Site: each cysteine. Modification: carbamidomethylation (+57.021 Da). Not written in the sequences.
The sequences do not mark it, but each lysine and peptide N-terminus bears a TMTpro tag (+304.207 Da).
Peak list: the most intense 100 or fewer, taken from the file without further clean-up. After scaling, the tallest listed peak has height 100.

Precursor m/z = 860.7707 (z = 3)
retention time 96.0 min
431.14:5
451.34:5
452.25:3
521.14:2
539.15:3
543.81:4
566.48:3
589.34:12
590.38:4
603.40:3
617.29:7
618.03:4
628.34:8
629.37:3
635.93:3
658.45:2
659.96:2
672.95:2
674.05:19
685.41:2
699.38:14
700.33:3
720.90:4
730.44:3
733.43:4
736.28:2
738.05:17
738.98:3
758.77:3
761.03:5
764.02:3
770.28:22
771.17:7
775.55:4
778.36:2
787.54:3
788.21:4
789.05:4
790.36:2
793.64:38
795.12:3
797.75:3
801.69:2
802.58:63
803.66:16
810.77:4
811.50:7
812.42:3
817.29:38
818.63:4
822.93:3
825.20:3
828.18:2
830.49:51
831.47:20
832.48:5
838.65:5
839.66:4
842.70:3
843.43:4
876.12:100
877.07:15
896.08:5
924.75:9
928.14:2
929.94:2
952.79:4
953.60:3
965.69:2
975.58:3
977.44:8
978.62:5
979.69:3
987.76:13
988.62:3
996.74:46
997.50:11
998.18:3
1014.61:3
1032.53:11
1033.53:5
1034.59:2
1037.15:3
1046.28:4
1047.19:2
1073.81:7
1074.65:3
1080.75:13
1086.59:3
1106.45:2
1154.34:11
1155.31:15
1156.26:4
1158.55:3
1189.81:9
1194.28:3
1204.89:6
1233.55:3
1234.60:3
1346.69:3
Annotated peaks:
| m/z | ion |
|---|---|
| 589.34 | y6 |
| 733.43 | y8 +GS |
| 830.49 | y9 +P |
| 977.44 | y10 +F |
| 1086.59 | b7 |
| 1233.55 | b8 +F |
| 1346.69 | b9 +I |
| 674.05 | b9(2+) |
| 738.05 | b10(2+) +Q |
| 802.58 | b11(2+) +E |
| 876.12 | b12(2+) +F |
| 924.75 | b13(2+) +P |
| 996.74 | b15(2+) +GS |
| 1080.75 | b17(2+) +PA |
| 1154.34 | b18(2+) +F |
| 1189.81 | b19(2+) +A |
| 793.64 | b11-H2O(2+) |
| 987.76 | b15-H2O(2+) |
| 590.38 | y6 M+1 |
| 831.47 | y9 M+1 |
| 978.62 | y10 M+1 |
Top hit: TLEEGHDFIQEFPGSPAFAAL
Match probability: 99%
Modifications: only the fixed ones
Formula: C113[13C]7H175N25[15N]2O36
Theoretical neutral mass: 2579.2869 Da
Precursor mass error: +1.3 ppm
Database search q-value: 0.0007
From protein: Cytosolic Fe-S cluster assembly factor NUBP2 (NUBP2, Q9Y5Y2)
Location: 235-255
Species: Homo sapiens
Order taken from the database: T1-D7, G14-S15, P16-A17, A20-L21

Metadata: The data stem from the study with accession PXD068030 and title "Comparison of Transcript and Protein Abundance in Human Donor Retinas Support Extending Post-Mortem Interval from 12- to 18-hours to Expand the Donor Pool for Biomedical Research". Sampled organism(s): Homo sapiens. Conditions of this sample: material: retina (macular punch inferior to fovea); mixed in multiplex: post-mortem interval 12 h and 18 h, 7 donors; fraction: high pH fraction 23% acetonitrile. Proteolysis was carried out with trypsin. Spectra from Orbitrap Eclipse, fragmentation method CID. Fragment masses are of low resolution, good to about 0.5 m/z.